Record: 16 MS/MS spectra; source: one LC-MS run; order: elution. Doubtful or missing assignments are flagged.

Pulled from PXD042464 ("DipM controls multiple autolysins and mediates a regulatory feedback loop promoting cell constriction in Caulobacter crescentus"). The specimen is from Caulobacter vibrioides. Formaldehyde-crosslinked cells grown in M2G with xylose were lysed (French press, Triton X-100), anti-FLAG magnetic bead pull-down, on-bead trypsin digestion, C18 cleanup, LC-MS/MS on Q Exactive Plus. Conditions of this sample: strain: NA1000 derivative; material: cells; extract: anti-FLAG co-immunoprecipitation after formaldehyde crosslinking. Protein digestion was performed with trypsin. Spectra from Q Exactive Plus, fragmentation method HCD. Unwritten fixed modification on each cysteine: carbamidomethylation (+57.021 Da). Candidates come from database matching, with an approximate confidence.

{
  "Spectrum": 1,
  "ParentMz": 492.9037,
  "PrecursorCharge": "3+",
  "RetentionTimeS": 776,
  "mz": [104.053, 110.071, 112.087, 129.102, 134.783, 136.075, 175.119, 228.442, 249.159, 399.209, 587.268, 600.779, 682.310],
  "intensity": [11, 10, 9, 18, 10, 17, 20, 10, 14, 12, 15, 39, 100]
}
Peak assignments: 175.119 -> y1 +R, 399.209 -> y3 +SH, 587.268 -> y5 +GM, 600.779 -> y11^2, 682.310 -> y12^2 +Y, 249.159 -> a2, 104.053 -> immonium M, 110.071 -> immonium H, 112.087 -> immonium R-NH3, 136.075 -> immonium Y
Peptide matches:
1) IYVRDDGAGMSHR: 0.90
Modified residues: none
Explained intensity: 87%
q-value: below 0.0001

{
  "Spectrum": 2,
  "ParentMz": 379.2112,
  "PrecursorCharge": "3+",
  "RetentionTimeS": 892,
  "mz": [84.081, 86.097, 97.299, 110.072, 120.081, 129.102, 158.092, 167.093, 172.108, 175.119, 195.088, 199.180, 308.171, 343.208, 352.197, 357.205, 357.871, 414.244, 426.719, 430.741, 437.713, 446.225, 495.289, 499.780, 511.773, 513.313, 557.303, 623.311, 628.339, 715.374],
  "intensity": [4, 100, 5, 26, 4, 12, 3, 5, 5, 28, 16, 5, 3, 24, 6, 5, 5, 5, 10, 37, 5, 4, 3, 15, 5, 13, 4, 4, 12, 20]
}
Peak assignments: 175.119 -> y1 +R, 343.208 -> y3 +PA, 172.108 -> y3^2, 414.244 -> y4 +A, 513.313 -> y5 +V, 628.339 -> y6 +D, 715.374 -> y7 +S, 426.719 -> y8^2 +H, 511.773 -> y10^2 +LG, 623.311 -> b6, 158.092 -> y1-NH3, 446.225 -> y9-H2O^2, 199.180 -> a2, 167.093 -> int GH-CO, 195.088 -> int GH, 308.171 -> int LGH, 86.097 -> immonium L/I, 110.072 -> immonium H
Peptide matches:
1) ILGHSDVAPAR: 0.99
Modified residues: none
Explained intensity: 73%
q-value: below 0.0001

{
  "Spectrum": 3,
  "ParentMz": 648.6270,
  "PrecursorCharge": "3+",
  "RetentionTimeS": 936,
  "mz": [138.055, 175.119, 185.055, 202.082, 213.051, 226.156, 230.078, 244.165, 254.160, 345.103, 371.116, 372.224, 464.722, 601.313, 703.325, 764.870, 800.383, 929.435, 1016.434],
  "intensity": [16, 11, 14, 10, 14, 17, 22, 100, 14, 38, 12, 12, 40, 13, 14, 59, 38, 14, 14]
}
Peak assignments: 244.165 -> y2 +PK, 372.224 -> y4 +GA, 703.325 -> y7 +DSE, 464.722 -> y9^2 +PQ, 764.870 -> y14^2, 800.383 -> y15^2 +A, 230.078 -> b2 +DN, 345.103 -> b3 +D, 1016.434 -> b9, 226.156 -> y2-H2O, 213.051 -> b2-NH3, 202.082 -> a2, 254.160 -> int PR
Peptide matches:
1) DNDAPRPYSPQDSEGAPK: 0.90
Modified residues: none
Explained intensity: 83%
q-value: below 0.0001

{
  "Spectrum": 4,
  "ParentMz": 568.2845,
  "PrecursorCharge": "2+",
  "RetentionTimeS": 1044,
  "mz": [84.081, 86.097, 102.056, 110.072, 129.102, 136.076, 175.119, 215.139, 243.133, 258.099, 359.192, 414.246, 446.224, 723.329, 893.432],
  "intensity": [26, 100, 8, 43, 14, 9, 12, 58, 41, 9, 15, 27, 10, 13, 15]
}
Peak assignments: 359.192 -> y3 +PDK, 446.224 -> y4 +S, 723.329 -> y6 +YN, 893.432 -> y8 +AV, 243.133 -> b2 +IE, 129.102 -> y1-H2O, 215.139 -> a2, 84.081 -> immonium K-NH3, 86.097 -> immonium L/I, 102.056 -> immonium E, 136.076 -> immonium Y
Peptide matches:
1) IEAVYNSPDK: 0.90
Modified residues: none
Explained intensity: 77%
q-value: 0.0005

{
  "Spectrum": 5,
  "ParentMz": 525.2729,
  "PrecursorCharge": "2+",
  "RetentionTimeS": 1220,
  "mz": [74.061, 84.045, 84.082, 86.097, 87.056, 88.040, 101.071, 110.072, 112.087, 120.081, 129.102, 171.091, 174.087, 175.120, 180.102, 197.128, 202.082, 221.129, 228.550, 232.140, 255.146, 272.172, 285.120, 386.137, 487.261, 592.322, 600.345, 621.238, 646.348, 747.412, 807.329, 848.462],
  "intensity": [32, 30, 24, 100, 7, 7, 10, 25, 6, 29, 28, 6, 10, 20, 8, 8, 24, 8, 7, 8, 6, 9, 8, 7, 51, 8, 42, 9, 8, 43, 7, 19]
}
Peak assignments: 175.120 -> y1 +R, 272.172 -> y2 +P, 487.261 -> y4 +SQ, 600.345 -> y5 +I, 747.412 -> y6 +F, 848.462 -> y7 +T, 202.082 -> b2 +NS, 255.146 -> y2-NH3, 285.120 -> b3-H2O, 87.056 -> a1, 174.087 -> a2, 74.061 -> immonium T, 84.045 -> immonium Q-NH3, 86.097 -> immonium L/I, 101.071 -> immonium Q, 112.087 -> immonium R-NH3, 120.081 -> immonium F
Peptide matches:
1) NSTFISQPR: 0.99
Modified residues: none
Explained intensity: 73%
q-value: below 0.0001

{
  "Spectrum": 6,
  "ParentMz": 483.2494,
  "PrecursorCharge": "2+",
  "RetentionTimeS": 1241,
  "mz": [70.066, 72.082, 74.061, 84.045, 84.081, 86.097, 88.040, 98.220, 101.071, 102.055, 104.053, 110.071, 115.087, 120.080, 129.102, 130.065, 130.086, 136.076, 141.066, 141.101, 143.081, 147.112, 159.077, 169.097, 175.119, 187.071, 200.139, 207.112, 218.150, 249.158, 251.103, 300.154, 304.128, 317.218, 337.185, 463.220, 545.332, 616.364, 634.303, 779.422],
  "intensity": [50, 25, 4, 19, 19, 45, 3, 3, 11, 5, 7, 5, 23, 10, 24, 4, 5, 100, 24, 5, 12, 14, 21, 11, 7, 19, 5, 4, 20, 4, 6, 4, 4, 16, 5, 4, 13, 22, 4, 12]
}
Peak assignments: 147.112 -> y1 +K, 218.150 -> y2 +A, 317.218 -> y3 +V, 545.332 -> y5 +EV, 616.364 -> y6 +A, 779.422 -> y7 +Y, 187.071 -> b2 +AD, 129.102 -> y1-H2O, 130.086 -> y1-NH3, 200.139 -> y2-H2O, 159.077 -> a2, 300.154 -> int AEV, 463.220 -> int YAEV, 72.082 -> immonium V, 84.045 -> immonium E-H2O, 84.081 -> immonium K-NH3, 88.040 -> immonium D, 102.055 -> immonium E, 136.076 -> immonium Y
Peptide matches:
1) ADYAEVVAK: 0.99
Modified residues: none
Explained intensity: 58%
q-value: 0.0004

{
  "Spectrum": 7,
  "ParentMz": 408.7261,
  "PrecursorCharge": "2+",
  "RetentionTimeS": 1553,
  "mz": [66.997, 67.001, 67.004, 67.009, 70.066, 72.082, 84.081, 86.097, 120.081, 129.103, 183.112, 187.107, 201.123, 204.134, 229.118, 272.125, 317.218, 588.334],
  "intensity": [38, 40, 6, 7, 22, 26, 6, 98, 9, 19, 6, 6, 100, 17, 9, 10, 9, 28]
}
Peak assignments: 204.134 -> y2 +GK, 317.218 -> y3 +L, 588.334 -> y6 +AAE, 229.118 -> b2 +DI, 129.103 -> y1-H2O, 187.107 -> y2-NH3, 201.123 -> a2, 272.125 -> int AAE, 84.081 -> immonium K-NH3, 86.097 -> immonium L/I
Peptide matches:
1) DIAAELGK: 0.90
Modified residues: none
Explained intensity: 66%
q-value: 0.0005

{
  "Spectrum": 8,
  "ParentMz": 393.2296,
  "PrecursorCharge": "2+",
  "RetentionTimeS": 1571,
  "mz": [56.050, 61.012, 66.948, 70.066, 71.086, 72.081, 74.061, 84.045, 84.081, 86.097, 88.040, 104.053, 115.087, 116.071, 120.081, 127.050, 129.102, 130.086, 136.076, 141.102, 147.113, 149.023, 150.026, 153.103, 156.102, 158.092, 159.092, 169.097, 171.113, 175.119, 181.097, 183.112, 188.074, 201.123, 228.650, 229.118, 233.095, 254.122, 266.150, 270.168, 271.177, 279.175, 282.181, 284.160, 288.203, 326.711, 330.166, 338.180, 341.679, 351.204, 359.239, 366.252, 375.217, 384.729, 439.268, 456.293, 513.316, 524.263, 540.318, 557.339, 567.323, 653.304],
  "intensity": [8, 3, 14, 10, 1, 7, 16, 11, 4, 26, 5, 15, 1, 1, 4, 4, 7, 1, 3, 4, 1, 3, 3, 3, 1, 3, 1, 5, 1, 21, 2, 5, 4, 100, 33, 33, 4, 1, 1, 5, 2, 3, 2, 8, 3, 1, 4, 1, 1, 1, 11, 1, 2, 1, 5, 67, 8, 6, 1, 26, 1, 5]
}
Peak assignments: 175.119 -> y1 +R, 288.203 -> y2 +L, 359.239 -> y3 +A, 456.293 -> y4 +P, 228.650 -> y4^2, 557.339 -> y5 +T, 279.175 -> y5^2, 229.118 -> b2 +DL, 330.166 -> b3 +T, 158.092 -> y1-NH3, 271.177 -> y2-NH3, 439.268 -> y4-NH3, 540.318 -> y5-NH3, 270.168 -> y5-H2O^2, 326.711 -> y6-H2O^2, 88.040 -> a1, 201.123 -> a2, 141.102 -> int PA-CO, 169.097 -> int PA, 282.181 -> int PAL, 70.066 -> immonium P, 74.061 -> immonium T, 86.097 -> immonium L/I
Peptide matches:
1) DLTPALR: 0.99
Modified residues: none
Explained intensity: 72%
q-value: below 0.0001

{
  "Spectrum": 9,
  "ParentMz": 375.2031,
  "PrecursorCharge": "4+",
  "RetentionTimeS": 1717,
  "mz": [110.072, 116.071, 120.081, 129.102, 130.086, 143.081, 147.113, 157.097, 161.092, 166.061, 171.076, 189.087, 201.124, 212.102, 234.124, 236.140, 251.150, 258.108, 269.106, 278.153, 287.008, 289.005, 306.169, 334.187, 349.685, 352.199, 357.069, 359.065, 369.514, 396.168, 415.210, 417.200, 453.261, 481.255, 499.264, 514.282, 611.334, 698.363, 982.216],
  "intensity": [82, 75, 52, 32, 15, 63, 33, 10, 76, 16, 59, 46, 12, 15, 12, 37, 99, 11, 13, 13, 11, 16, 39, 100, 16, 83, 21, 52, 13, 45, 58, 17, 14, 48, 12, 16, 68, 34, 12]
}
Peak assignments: 147.113 -> y1 +K, 278.153 -> y2 +M, 415.210 -> y3 +H, 514.282 -> y4 +V, 611.334 -> y5 +P, 306.169 -> y5^2, 698.363 -> y6 +S, 349.685 -> y6^2, 251.150 -> b2 +IH, 352.199 -> b3 +T, 499.264 -> b4 +F, 129.102 -> y1-H2O, 130.086 -> y1-NH3, 334.187 -> b3-H2O, 481.255 -> b4-H2O, 161.092 -> int ST-CO, 171.076 -> int ST-H2O, 189.087 -> int ST, 201.124 -> int IS, 269.106 -> int HM, 110.072 -> immonium H, 120.081 -> immonium F
Peptide matches:
1) IHTFISTSPVHMK: 0.99
Modified residues: none
Explained intensity: 70%
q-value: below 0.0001

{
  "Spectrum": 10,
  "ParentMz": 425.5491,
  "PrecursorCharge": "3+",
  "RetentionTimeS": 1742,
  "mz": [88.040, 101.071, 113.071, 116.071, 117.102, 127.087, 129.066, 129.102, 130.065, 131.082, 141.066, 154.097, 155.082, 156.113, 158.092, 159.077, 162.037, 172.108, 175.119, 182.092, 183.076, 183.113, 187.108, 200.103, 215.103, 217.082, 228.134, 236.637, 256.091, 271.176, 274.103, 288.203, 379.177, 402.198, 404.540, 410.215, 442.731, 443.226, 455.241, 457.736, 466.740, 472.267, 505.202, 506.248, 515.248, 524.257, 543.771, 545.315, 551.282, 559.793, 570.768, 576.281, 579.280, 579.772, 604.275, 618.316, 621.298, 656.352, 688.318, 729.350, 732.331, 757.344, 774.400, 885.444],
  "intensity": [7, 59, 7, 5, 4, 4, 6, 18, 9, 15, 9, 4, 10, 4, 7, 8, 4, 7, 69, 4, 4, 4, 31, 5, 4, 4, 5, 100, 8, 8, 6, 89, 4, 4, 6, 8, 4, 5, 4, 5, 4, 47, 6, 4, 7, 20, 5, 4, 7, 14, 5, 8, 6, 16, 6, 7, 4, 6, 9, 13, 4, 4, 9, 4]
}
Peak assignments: 175.119 -> y1 +R, 288.203 -> y2 +I, 466.740 -> y7^2, 524.257 -> y8^2 +D, 228.134 -> b3 +VGA, 158.092 -> y1-NH3, 271.176 -> y2-NH3, 515.248 -> y8-H2O^2, 579.280 -> y10-H2O^2, 579.772 -> y10-NH3^2, 129.102 -> a2, 88.040 -> immonium D
Peptide matches:
1) VGADHM(+15.99)GRFIR: 0.40

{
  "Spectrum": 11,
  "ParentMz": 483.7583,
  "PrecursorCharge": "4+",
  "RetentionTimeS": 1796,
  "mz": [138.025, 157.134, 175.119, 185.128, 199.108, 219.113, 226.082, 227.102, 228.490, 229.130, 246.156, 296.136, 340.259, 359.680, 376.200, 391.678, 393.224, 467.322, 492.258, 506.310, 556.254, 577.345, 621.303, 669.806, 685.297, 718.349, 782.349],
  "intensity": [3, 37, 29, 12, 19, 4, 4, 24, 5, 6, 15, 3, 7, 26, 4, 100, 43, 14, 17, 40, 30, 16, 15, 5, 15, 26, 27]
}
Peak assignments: 175.119 -> y1 +R, 246.156 -> y2 +A, 393.224 -> y3 +F, 506.310 -> y4 +L, 577.345 -> y5 +A, 229.130 -> y2-NH3, 376.200 -> y3-NH3, 296.136 -> int SAH
Peptide matches:
1) LSAHYDKINQNAALFAR: 0.90
Modified residues: none
Explained intensity: 29%
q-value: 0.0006

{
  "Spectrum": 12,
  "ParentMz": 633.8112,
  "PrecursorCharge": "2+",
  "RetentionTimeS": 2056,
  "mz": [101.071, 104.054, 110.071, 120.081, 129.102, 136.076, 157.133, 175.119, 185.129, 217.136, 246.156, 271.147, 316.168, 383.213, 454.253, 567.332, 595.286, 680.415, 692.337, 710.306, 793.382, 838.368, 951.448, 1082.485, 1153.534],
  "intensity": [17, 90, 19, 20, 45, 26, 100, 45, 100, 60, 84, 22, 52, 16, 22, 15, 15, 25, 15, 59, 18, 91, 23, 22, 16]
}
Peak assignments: 175.119 -> y1 +R, 246.156 -> y2 +A, 595.286 -> y5 +AYD, 710.306 -> y6 +D, 838.368 -> y7 +Q, 951.448 -> y8 +I, 1082.485 -> y9 +M, 1153.534 -> y10 +A, 185.129 -> b2 +LA, 316.168 -> b3 +M, 157.133 -> a2, 101.071 -> immonium Q, 104.054 -> immonium M, 136.076 -> immonium Y
Peptide matches:
1) LAMIQDAYDAR: 0.99
Modified residues: none
Explained intensity: 73%
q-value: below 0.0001
Likely interfering peptide: SRGVYETPGGTILLAAHR/3 at m/z 633.35, with 383.213 -> y3, 454.253 -> y4, 567.332 -> y5, 680.415 -> y6, 692.337 -> b6, 793.382 -> b7

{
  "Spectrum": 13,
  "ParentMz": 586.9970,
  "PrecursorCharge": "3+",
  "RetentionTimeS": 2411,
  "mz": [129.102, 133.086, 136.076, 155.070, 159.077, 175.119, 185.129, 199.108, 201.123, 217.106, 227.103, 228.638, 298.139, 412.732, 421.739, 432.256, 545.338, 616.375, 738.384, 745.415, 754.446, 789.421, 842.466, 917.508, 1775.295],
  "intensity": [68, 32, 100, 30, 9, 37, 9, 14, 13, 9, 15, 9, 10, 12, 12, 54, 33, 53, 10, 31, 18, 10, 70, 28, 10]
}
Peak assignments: 175.119 -> y1 +R, 432.256 -> y4 +SVA, 545.338 -> y5 +L, 616.375 -> y6 +A, 745.415 -> y7 +E, 842.466 -> y8 +P, 421.739 -> y8^2, 754.446 -> b7, 917.508 -> b8 +Y, 412.732 -> y8-H2O^2, 185.129 -> int AL, 199.108 -> int PE-CO, 201.123 -> int LS, 227.103 -> int PE, 298.139 -> int PEA, 136.076 -> immonium Y
Peptide matches:
1) KLIVEGNYPEALSVAR: 0.90
Modified residues: none
Explained intensity: 73%
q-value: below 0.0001

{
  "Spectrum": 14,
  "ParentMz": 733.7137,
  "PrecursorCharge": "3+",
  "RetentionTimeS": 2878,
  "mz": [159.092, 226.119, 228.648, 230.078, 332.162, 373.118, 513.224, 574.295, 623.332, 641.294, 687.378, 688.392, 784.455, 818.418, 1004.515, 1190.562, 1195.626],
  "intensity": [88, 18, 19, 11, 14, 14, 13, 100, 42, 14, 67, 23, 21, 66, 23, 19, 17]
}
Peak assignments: 574.295 -> y5, 687.378 -> y6 +I, 818.418 -> y7 +M, 1190.562 -> y10 +ADW, 784.455 -> b7, 1195.626 -> b11, 226.119 -> int PQ, 159.092 -> immonium W
Peptide matches:
1) KQLAIETPQADWMIAEQAR: 0.90
Modified residues: none
Explained intensity: 70%
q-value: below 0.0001

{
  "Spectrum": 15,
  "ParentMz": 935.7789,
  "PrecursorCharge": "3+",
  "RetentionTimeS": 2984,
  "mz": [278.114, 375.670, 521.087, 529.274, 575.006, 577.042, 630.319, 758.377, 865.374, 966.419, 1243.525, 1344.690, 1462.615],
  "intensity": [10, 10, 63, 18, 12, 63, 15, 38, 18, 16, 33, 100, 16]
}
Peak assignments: 529.274 -> y4, 630.319 -> y5 +T, 758.377 -> y6 +Q, 1344.690 -> y11, 375.670 -> b6^2, 865.374 -> b7 +D, 966.419 -> b8 +T, 1243.525 -> b10 +YN, 278.114 -> int YN
Peptide matches:
1) RYDDTVDTYNFAPVNYIQTPQER: 0.90
Modified residues: none
Explained intensity: 63%
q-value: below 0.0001

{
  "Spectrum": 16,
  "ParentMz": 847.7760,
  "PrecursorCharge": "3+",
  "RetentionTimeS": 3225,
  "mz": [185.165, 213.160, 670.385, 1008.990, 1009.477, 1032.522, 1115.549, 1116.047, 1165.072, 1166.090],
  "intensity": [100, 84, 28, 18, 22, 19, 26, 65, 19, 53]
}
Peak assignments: 670.385 -> y6, 1008.990 -> y17^2, 1115.549 -> y19^2 +NV, 1165.072 -> y20^2 +V, 213.160 -> b2 +VL, 185.165 -> a2, 1116.047 -> y19^2 M+1
Peptide matches:
1) VLVNVVDRPELCDFNTPAVIDR: 0.60